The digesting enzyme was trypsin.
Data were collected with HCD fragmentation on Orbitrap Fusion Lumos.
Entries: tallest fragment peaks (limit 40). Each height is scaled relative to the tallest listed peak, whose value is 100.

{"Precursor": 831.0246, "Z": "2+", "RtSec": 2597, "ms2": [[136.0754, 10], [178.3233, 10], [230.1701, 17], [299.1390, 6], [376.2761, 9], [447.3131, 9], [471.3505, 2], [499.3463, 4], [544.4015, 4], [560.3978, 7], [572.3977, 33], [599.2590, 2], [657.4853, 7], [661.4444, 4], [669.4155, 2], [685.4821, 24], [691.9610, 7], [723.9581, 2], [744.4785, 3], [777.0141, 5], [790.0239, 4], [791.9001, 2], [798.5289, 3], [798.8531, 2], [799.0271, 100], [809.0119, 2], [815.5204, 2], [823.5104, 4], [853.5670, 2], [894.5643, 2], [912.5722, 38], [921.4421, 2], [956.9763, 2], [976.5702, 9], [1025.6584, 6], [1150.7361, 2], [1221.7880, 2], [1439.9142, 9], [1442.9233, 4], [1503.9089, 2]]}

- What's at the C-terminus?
  K, lysine.

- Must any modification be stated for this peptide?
  Yes. Modification entry: a TMT 6/10/11-plex tag on K3, oxidation on M7 and a TMT 6/10/11-plex tag on K11.

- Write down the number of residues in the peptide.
  11 amino acid residues.

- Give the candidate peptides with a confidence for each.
  TLK[TMT6plex]IPAM[Oxidation]TIAK[TMT6plex]
ID confidence: confident, 98%
Other candidates: none close

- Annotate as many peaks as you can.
  tag ion = 230.17, y1 = 376.28, y2 = 447.31, a3 = 544.40, y3 = 560.40, b3 = 572.40, a4 = 657.49, y4 = 661.44, b4 = 685.48, y9-CH4SO^2 = 691.96, y9^2 = 723.96, y5-CH4SO = 744.48, precursor-CH4SO^2 = 799.03, y6-CH4SO = 815.52, b6 = 853.57, y7-CH4SO = 912.57, y7 = 976.57, y8-CH4SO = 1025.66, b9-CH4SO = 1150.74

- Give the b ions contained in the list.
  b3, b4 and b6.

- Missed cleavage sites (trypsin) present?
  1 missed: after K3.

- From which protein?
  60 kDa heat shock protein, mitochondrial (HSPD1, P10809), residues 471 to 481.